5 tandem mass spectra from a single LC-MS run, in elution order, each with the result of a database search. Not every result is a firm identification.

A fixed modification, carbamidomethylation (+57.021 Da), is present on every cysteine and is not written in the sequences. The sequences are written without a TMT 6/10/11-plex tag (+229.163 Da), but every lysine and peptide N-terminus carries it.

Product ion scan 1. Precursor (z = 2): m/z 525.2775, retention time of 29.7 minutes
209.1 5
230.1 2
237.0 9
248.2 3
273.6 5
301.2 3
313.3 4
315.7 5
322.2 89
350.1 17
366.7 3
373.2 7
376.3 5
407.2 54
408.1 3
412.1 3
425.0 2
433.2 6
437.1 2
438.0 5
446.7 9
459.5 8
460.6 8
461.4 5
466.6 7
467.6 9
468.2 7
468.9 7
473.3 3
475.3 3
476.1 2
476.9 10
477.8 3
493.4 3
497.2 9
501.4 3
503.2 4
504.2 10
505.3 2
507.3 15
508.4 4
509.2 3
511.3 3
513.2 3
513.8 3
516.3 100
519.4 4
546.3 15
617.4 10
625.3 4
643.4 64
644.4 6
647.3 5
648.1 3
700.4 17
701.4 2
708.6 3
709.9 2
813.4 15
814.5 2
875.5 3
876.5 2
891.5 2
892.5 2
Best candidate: no reliable match
Measured neutral mass: 1048.540 Da

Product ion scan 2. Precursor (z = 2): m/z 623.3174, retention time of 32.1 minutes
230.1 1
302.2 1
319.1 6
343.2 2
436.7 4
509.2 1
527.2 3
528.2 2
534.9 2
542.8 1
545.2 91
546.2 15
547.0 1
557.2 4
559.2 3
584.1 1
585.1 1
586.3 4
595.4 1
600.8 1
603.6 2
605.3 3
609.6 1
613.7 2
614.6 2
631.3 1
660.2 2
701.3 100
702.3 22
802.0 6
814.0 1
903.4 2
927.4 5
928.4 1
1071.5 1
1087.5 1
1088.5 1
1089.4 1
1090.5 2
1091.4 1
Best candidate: LNEDPEGSR
Assignment confidence: 85%
Error: +0.2 ppm | Matched intensity: 82% | Bond coverage: 5 of 8 | From protein: ADP-ribose glycohydrolase OARD1 (Oard1, Q8R5F3) | Taxon: Mus musculus | Measured neutral mass: 1244.620 Da
Peak identities: 319.1 is y3, 527.2 is y5-H2O, 545.2 is y5, 546.2 is y5 iso1, 586.3 is b3, 701.3 is b4, 702.3 is b4 iso1, 903.4 is y8, 927.4 is b6, 928.4 is b6 iso1, 1071.5 is b8

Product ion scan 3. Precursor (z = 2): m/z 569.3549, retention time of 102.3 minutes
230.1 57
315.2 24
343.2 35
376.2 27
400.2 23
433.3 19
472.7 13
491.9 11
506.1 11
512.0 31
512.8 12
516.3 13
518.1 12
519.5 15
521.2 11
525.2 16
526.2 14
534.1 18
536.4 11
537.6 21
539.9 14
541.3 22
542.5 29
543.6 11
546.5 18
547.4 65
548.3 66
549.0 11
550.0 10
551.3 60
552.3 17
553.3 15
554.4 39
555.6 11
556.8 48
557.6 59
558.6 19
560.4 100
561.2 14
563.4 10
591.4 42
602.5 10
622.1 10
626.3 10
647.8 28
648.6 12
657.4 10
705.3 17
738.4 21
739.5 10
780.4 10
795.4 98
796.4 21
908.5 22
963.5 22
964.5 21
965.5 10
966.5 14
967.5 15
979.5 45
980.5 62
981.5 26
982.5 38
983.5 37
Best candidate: IGFGTGK
Assignment confidence: 85%
Error: -0.6 ppm | Matched intensity: 31% | Bond coverage: 5 of 6 | From protein: Synaptotagmin-like protein 2 (Sytl2, Q99N50) | Taxon: Mus musculus | Measured neutral mass: 1136.695 Da
Peak identities: 315.2 is a1, 343.2 is b1, 376.2 is y1, 400.2 is b2, 433.3 is y2, 516.3 is y3-H2O, 547.4 is b3, 560.4 is p-H2O²⁺, 591.4 is y4, 705.3 is b5, 738.4 is y5, 739.5 is y5 iso1, 795.4 is y6, 796.4 is y6 iso1

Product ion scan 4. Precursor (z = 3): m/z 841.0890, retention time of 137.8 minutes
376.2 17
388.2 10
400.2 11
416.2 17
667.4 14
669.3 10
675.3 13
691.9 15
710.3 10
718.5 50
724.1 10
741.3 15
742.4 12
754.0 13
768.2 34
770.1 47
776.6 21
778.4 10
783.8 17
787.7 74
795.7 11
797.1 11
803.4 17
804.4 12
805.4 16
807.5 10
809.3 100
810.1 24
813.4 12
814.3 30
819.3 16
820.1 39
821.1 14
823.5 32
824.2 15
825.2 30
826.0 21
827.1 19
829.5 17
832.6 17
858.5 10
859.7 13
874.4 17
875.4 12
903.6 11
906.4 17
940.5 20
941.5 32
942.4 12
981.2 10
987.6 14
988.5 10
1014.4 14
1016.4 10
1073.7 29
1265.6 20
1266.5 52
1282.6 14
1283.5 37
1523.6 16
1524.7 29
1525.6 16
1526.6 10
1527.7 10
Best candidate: YSTLMDSM[Oxidation]NM[Oxidation]VLAQNNAK
Assignment confidence: 80%
Measured neutral mass: 2520.245 Da
Peak identities: 376.2 is y1, 675.3 is y4, 718.5 is b10²⁺, 768.2 is b11²⁺, 803.4 is y5, 824.2 is b12²⁺, 825.2 is b5, 859.7 is b13²⁺, 874.4 is y6, 875.4 is y6 iso1, 940.5 is b6, 981.2 is b15²⁺, 987.6 is y7, 988.5 is y7 iso1, 1073.7 is b17²⁺

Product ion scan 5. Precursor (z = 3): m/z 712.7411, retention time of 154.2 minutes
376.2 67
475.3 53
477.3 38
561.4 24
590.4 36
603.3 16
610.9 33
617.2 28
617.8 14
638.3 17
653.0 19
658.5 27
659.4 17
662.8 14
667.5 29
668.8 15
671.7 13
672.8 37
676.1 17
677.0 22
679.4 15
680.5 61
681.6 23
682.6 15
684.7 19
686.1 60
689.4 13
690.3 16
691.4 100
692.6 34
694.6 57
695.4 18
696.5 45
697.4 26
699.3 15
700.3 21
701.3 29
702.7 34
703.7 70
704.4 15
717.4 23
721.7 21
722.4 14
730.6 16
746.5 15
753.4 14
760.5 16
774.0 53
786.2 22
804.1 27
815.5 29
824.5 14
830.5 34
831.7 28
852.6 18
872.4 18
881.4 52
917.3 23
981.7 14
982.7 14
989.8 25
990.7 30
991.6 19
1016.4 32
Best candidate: VDRFNGVSEAELLTK
Assignment confidence: 70%
Measured neutral mass: 2135.201 Da
Peak identities: 376.2 is y1, 477.3 is y2, 590.4 is y3, 638.3 is y10²⁺, 653.0 is b10²⁺, 695.4 is y11²⁺, 703.7 is y4, 717.4 is b11²⁺, 774.0 is b12²⁺, 815.5 is y5-NH3, 830.5 is b13²⁺, 881.4 is b14²⁺

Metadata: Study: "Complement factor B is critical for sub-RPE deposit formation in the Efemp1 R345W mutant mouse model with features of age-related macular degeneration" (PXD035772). Origin (species): Mus musculus. The digest was prepared with trypsin. The instrument in this experiment was Orbitrap Fusion Lumos; ions were fragmented by CID. The fragment scans are low resolution (about ±0.5 m/z).